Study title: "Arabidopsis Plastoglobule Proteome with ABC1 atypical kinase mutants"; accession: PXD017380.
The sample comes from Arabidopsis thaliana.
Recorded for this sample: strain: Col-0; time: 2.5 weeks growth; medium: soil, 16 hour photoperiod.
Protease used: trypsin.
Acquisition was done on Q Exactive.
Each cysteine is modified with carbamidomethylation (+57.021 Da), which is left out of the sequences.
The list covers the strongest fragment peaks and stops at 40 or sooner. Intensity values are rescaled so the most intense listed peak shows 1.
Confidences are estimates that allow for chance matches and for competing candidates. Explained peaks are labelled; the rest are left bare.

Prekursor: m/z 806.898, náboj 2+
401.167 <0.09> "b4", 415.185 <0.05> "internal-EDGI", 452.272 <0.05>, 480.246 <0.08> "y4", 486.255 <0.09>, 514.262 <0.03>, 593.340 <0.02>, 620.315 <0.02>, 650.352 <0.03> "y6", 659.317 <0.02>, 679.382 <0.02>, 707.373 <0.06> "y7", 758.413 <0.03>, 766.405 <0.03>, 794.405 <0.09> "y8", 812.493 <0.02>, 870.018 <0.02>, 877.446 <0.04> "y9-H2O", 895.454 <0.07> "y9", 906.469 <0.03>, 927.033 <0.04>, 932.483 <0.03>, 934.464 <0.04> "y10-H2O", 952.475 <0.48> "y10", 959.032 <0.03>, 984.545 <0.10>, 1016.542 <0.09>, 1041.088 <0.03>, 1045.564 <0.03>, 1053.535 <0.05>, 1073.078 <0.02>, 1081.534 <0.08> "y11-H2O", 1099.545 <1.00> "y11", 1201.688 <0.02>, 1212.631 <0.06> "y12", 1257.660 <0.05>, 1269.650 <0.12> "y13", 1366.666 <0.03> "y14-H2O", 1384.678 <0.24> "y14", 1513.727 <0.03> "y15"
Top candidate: VEDGIFGTSGGIGFT(fo)K
Confidence in the match: 85%
Modified residues: formylation on T15
Intensity explained: 75%
Bond coverage: 11 of 15
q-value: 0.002
Stretches of unproven order: G11-I12, G13-K16